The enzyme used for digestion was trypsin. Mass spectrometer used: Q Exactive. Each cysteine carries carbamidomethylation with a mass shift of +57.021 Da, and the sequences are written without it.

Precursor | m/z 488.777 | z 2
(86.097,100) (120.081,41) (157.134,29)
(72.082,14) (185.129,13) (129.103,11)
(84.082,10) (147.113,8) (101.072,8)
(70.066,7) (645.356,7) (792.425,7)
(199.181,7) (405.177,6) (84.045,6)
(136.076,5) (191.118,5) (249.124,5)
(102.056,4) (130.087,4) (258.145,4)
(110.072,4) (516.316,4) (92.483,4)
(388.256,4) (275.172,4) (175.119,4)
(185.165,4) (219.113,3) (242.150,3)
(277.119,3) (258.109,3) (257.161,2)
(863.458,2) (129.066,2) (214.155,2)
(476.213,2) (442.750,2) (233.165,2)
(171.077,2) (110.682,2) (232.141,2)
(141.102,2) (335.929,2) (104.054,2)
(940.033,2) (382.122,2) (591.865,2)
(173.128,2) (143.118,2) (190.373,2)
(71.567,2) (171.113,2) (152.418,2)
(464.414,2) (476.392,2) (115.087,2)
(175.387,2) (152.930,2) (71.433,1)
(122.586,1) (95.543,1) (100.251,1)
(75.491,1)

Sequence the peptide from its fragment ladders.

The neutral mass of the precursor (m/z 488.777, 2+) is 975.539 Da.

For the y series, read from the C-terminus and start from water plus a proton (19.018):
y1 147.113: +128.095 = K
y2 275.172: +128.059 = Q
y3 388.256: +113.084 = L/I
y4 516.316: +128.060 = Q
y5 645.356: +129.040 = E
y6 792.425: +147.069 = F
y7 863.458: +71.033 = A
From the last y ion up to MH+: 113.09 = L/I

The matched peptide is LAFEQLQK, calculated mass 975.539 Da. The masses do not tell L from I, so that choice is not read from the ladders.

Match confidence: 0.99
Peaks accounted for: 147.113 is y1, 275.172 is y2, 388.256 is y3, 516.316 is y4, 645.356 is y5, 792.425 is y6, 863.458 is y7, 185.129 is b2, 129.103 is y1-H2O, 130.087 is y1-NH3, 257.161 is y2-H2O, 258.145 is y2-NH3, 157.134 is a2, 191.118 is internal AF-CO, 214.155 is internal QL-CO, 219.113 is internal AF, 242.150 is internal QL, 249.124 is internal FE-CO, 258.109 is internal EQ, 277.119 is internal FE, 405.177 is internal FEQ, 476.213 is internal AFEQ, 84.045 is imm. E-H2O, 84.082 is imm. K-NH3, 86.097 is imm. L/I, 101.072 is imm. Q, 102.056 is imm. E, 120.081 is imm. F